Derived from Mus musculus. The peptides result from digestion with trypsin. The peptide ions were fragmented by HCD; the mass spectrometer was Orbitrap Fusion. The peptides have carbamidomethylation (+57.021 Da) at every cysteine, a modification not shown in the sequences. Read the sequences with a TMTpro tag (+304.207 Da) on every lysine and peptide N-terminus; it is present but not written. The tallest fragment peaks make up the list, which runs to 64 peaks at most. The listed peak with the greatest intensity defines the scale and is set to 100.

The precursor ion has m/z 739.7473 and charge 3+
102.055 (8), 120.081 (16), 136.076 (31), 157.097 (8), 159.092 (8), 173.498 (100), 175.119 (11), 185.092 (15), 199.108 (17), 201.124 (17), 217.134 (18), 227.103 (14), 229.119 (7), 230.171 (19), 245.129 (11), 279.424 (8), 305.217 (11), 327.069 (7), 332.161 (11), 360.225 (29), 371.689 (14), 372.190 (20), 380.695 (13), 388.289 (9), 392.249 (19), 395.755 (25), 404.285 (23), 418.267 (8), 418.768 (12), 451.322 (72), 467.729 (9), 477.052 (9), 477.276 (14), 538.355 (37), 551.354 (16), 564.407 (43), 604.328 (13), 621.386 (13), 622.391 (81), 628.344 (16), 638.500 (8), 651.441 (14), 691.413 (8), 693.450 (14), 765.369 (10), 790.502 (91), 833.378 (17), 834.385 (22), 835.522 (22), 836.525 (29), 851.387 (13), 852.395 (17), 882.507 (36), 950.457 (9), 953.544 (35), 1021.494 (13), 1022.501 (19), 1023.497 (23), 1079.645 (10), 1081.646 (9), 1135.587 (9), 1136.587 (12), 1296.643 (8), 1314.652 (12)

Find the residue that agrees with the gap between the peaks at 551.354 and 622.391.
The gap amounts to 71.037; the matching residue is alanine (A) at residue mass 71.037.

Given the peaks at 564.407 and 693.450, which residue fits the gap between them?
The gap comes to 129.043. The residue that fits is glutamate (E), residue mass 129.043.

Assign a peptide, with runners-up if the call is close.
VFAPYACGSGIPEIK
Certainty: secure, 99%
Next best: none in contention

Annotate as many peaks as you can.
| m/z | ion |
|---|---|
| 102.06 | imm E |
| 120.08 | imm F |
| 136.08 | imm Y |
| 305.22 | tag ion |
| 332.16 | int. APY |
| 395.76 | y4^2 |
| 404.29 | b1 |
| 451.32 | y1 |
| 551.35 | b2 |
| 564.41 | y2 |
| 622.39 | b3 |
| 693.45 | y3 |
| 790.50 | y4 |
| 882.51 | b5 |
| 953.54 | b6 |
| 1296.64 | b10-18 |
| 1314.65 | b10 |
Probable second peptide in the scan: SPDCSVALPFPSISK [z=3] - y2 538.36, b3 604.33, y3 651.44, y5 835.52, b5 851.39, b6 950.46, b7 1021.49, y7 1079.65